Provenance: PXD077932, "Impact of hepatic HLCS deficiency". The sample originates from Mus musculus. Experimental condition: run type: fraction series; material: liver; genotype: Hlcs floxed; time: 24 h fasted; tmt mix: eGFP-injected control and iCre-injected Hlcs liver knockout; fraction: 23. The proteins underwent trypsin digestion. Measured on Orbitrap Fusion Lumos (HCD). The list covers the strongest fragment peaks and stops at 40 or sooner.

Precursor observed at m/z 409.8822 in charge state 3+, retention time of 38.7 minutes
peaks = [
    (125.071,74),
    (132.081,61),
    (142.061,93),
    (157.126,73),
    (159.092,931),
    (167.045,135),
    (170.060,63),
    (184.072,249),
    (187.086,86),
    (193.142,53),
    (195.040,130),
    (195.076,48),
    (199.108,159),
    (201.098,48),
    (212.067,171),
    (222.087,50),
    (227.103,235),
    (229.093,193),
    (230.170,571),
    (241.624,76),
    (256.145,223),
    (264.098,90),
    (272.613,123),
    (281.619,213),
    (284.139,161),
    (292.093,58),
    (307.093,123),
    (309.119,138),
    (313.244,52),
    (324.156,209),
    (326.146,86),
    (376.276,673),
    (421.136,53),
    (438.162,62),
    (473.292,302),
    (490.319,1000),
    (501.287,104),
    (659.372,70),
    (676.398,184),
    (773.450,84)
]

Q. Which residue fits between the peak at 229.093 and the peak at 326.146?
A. Delta = 97.053; match: proline (P) (residue mass 97.053).

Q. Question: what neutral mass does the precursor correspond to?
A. Evaluating 3 × (m/z − 1.00728) gives 1226.625 Da.

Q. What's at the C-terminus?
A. K, lysine.

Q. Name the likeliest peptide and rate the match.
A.
* NNPEPWNK(tmt), 99%

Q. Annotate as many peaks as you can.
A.
y_2 490.319
Imm-W 159.092
y_1 376.276
cleaved tag 230.170
y_2-NH3 473.292
PE internal 227.103
PW-CO internal 256.145
PEP internal 324.156
b_2 229.093
y_3 676.398
b_2-NH3 212.067
PW internal 284.139
PE-CO internal 199.108
b_3-NH3 309.119
b_3 326.146
y_4 773.450
y_3-NH3 659.372
b_4-NH3 438.162
a_2 201.098

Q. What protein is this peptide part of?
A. Cytochrome c oxidase subunit NDUFA4 (Ndufa4, Q62425), residues 49 to 56.

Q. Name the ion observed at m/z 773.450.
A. The ion y_4 gives the peak at m/z 773.450; it corresponds to the last 4 residues (PWNK), charge 1+.

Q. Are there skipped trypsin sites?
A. No missed sites.

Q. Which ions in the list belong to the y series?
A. y1, y2, y3 and y4.